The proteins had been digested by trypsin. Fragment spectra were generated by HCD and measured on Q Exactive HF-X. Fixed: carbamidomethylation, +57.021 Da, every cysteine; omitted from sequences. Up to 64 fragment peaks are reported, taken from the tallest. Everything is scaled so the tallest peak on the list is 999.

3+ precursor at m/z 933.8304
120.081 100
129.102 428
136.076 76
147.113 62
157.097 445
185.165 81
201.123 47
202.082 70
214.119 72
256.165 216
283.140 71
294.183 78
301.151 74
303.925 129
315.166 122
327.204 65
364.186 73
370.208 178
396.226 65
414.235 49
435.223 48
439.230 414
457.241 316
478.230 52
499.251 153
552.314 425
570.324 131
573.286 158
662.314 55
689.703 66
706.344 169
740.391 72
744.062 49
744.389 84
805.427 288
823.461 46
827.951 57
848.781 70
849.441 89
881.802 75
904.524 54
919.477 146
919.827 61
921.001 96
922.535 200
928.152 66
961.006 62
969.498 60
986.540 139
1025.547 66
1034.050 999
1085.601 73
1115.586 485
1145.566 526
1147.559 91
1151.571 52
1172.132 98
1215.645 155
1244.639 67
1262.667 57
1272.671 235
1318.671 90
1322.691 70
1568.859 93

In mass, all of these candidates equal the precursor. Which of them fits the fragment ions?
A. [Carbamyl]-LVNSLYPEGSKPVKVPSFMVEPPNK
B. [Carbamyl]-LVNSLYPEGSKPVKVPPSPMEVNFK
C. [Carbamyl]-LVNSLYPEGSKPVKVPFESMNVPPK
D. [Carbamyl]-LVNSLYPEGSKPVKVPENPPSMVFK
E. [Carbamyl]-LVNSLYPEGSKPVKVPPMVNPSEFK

Candidate D.

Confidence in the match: 90%
Assigned peaks: 120.081 immonium F, 129.102 a1, 136.076 immonium Y, 147.113 y1, 157.097 b1, 201.123 SL internal, 202.082 NS internal, 214.119 VN internal, 256.165 b2, 283.140 VNS-18 internal, 294.183 y2, 301.151 VNS internal, 315.166 NSL internal, 364.186 SLY internal, 370.208 b3, 414.235 VNSL internal, 439.230 b4-18, 457.241 b4, 478.230 NSLY internal, 499.251 PEGSK internal, 552.314 b5-18, 570.324 b5, 573.286 y10^2, 805.427 y7, 827.951 b15^2, 848.781 y23^3, 881.802 y24^3, 919.477 y8, 921.001 y17^2, 928.152 parent-17^3, 1025.547 y19-17^2, 1034.050 y19^2, 1115.586 y20^2, 1145.566 y10, 1172.132 y21^2, 1215.645 y22^2, 1244.639 y11, 1272.671 y23^2, 1318.671 b24-17^2, 1568.859 y14